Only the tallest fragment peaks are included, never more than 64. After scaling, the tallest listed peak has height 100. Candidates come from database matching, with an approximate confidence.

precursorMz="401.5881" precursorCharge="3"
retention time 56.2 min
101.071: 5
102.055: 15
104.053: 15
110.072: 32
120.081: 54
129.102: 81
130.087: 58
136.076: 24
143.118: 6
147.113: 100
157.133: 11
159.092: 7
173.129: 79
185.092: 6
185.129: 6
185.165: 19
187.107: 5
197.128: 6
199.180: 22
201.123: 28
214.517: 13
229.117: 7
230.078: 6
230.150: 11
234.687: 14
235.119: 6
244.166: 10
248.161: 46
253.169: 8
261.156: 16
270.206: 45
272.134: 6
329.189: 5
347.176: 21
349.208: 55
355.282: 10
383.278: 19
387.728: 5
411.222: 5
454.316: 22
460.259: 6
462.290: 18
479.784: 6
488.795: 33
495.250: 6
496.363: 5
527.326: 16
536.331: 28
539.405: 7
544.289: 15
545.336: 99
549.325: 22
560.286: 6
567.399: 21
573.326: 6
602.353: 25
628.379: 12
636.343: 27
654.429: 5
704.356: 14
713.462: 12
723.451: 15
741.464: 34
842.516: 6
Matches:
- LLRLASSLTTK (0.99)
Mods: none | Elemental formula: C53H99N15O16 | Monoisotopic mass: 1201.7394 Da | Explained intensity: 62% | Bond coverage: 10 of 10 | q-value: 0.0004 | Protein match: Cytochrome b-c1 complex subunit 2, mitochondrial (Uqcrc2, Q9DB77) | Cleavage: one end was not made by the enzyme
Interpreted peaks:
129.102,y1-H2O
130.087,y1-NH3
147.113,y1
157.133,internal LA-CO
173.129,internal SL-CO
185.129,internal LA
199.180,a2
201.123,internal SL
230.150,y2-H2O
248.161,y2
349.208,y3
355.282,a3
383.278,b3
454.316,internal LRLA
462.290,y4
479.784,y9-H2O^2+
488.795,y9^2+
496.363,b4
536.331,y10-H2O^2+
539.405,a5
545.336,y10^2+
549.325,y5
567.399,b5
654.429,b6
723.451,b7-H2O
741.464,b7

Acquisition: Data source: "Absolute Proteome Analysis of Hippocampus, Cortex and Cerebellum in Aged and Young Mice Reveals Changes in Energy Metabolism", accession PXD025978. Source organism: Mus musculus. Sample conditions: strain: C57BL/10J; extract: SDS lysate, MED FASP LysC and trypsin digest. enzyme=trypsin. Fragmentation: HCD; instrument: Q Exactive HF.